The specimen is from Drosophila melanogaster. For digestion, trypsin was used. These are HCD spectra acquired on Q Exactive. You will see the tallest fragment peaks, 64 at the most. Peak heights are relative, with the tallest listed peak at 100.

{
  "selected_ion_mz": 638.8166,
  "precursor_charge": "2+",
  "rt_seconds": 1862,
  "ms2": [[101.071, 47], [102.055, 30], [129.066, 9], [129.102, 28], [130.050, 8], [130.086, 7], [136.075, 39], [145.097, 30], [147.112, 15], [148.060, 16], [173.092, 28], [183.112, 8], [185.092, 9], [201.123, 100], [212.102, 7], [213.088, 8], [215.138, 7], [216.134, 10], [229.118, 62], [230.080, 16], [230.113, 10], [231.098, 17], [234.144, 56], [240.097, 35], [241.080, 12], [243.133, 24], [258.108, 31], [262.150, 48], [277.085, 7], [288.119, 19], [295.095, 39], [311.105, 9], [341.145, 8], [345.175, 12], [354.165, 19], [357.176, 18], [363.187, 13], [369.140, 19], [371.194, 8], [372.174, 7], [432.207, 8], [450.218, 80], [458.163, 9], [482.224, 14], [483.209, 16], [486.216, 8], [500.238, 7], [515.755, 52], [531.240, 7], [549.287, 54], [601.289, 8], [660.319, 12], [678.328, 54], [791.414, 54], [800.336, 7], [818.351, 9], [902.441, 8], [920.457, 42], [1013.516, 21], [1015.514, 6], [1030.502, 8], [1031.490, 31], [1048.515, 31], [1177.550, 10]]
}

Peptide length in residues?
A total of 11 residues.

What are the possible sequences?
VEQELEVSESK [confident, 99%]

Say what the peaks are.
immonium Q = 101.071; immonium E = 102.055; y1-H2O = 129.102; y1-NH3 = 130.086; y1 = 147.112; a2 = 201.123; int EL-CO = 215.138; y2-H2O = 216.134; b2 = 229.118; int EQ-CO = 230.113; y2 = 234.144; int EQ-H2O = 240.097; int EL = 243.133; int EQ = 258.108; y3-H2O = 345.175; int ELE-H2O = 354.165; b3 = 357.176; y3 = 363.187; int QEL = 371.194; int ELE = 372.174; y4-H2O = 432.207; y4 = 450.218; b4 = 486.216; y9-H2O 2+ = 515.755; y5 = 549.287; y6-H2O = 660.319; y6 = 678.328; y7 = 791.414; y8-H2O = 902.441; y8 = 920.457; y9-H2O = 1030.502; y9-NH3 = 1031.490; y9 = 1048.515; y10 = 1177.550

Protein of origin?
IP13307p (CG15415, Q4V527), residues 511 to 521 (not unique: other genes encoding it, 1).